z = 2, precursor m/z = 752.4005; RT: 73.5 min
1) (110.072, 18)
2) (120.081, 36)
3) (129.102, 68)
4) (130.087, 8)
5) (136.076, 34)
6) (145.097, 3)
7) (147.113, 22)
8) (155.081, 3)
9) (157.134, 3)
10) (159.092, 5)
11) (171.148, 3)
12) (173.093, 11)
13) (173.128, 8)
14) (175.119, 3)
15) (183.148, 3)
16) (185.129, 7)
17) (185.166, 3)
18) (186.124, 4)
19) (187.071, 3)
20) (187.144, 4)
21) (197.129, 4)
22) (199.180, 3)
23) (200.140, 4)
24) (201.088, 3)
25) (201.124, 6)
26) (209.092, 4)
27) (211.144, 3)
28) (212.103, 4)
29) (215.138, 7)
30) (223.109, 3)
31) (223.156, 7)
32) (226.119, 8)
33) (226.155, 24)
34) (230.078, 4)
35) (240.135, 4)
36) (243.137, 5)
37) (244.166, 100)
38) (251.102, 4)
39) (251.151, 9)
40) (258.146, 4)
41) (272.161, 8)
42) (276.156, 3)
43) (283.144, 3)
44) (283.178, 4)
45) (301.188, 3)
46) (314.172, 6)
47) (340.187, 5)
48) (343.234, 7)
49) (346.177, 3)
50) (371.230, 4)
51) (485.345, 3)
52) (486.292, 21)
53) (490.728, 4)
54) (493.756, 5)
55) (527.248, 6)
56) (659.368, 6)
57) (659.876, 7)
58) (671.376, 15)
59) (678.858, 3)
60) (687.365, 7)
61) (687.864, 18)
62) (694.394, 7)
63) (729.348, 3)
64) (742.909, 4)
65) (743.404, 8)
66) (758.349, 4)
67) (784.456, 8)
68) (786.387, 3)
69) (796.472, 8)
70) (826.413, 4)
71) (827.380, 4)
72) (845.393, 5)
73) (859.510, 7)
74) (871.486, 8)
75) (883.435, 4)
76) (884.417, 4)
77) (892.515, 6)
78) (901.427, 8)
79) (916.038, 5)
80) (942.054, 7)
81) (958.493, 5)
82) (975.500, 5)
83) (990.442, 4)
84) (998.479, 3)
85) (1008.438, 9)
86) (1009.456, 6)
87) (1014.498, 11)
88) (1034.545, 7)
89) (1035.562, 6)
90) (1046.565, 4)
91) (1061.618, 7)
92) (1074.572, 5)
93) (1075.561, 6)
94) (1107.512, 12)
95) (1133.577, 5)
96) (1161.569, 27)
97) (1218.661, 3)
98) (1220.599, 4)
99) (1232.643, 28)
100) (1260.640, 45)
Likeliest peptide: ADVSAWRDLFVPK
Confidence: 0.99
Modifications: none
Formula: C70H106N18O19
Monoisotopic mass: 1502.7882 Da
Precursor mass error: -1.1 ppm
Backbone bonds with an ion: 8 of 12
Protein: ATP-dependent RNA helicase DDX24 (Ddx24, Q9ESV0)
Position in protein: 190-202
Neutral mass: 1502.786 Da
Matched peaks: 244.166 -> y2, 129.102 -> y1-H2O, 1260.640 -> b11, 120.081 -> imm(F), 1232.643 -> a11, 1161.569 -> b10, 226.155 -> y2-H2O, 147.113 -> y1, 1014.498 -> b9, 130.087 -> y1-NH3, 743.404 -> parent-H2O^2, 901.427 -> b8, 343.234 -> y3, 659.876 -> y11^2 M+1, 659.368 -> y11^2, 1133.577 -> a10, 159.092 -> imm(W), 258.146 -> a3, 187.071 -> b2, 786.387 -> b7, 1218.661 -> y10

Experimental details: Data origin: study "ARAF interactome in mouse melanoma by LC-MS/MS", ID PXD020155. The specimen is from Mus musculus. Experimental condition: strain: NRAS-mutated mouse melanoma cells; material: cultured melanoma cells; medium: HAM F-12 with 10% fetal bovine serum; extract: anti-ARAF immunoprecipitation, on-bead tryptic digest. Digest: trypsin. These are HCD spectra acquired on Q Exactive HF-X.